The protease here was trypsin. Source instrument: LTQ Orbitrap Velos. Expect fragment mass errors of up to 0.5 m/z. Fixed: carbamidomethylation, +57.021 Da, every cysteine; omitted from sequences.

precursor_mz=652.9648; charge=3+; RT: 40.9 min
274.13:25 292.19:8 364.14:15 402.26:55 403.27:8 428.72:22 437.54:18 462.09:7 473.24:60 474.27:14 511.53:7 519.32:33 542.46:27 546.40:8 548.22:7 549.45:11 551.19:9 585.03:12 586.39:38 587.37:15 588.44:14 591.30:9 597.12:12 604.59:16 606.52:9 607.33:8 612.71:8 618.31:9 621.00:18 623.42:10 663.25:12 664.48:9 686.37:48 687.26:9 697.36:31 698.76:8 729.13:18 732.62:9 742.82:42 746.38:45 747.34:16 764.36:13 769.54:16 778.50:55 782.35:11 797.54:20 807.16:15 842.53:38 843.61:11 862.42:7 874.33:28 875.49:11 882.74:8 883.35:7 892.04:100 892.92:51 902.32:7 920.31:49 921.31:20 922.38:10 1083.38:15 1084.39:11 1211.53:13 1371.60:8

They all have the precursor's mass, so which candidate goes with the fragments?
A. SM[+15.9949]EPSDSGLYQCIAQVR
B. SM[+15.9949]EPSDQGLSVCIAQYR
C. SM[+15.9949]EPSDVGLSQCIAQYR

A.

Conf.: confident
Ions assigned:
m/z 892.04: b(16)²⁺
m/z 473.24: y(4)
m/z 778.50: b(14)²⁺
m/z 402.26: y(3)
m/z 920.31: b(9)
m/z 686.37: b(12)²⁺
m/z 746.38: y(6)
m/z 742.82: b(13)²⁺
m/z 842.53: b(15)²⁺
m/z 586.39: y(5)
m/z 519.32: y(8)²⁺
m/z 874.33: y(7)
m/z 542.46: b(10)²⁺
m/z 274.13: y(2)
m/z 921.31: b(9) iso1
m/z 797.54: y(14)²⁺
m/z 747.34: y(6) iso1
m/z 604.59: y(10)²⁺
m/z 364.14: b(3)
m/z 1083.38: b(10)
m/z 807.16: b(8)
m/z 587.37: y(5) iso1
m/z 474.27: y(4) iso1
m/z 1211.53: b(11)
m/z 663.25: b(6)
m/z 875.49: y(7) iso1
m/z 1084.39: b(10) iso1
m/z 606.52: b(11)²⁺
m/z 1371.60: b(12)
m/z 403.27: y(3) iso1
m/z 902.32: b(9)-H2O
m/z 548.22: b(5)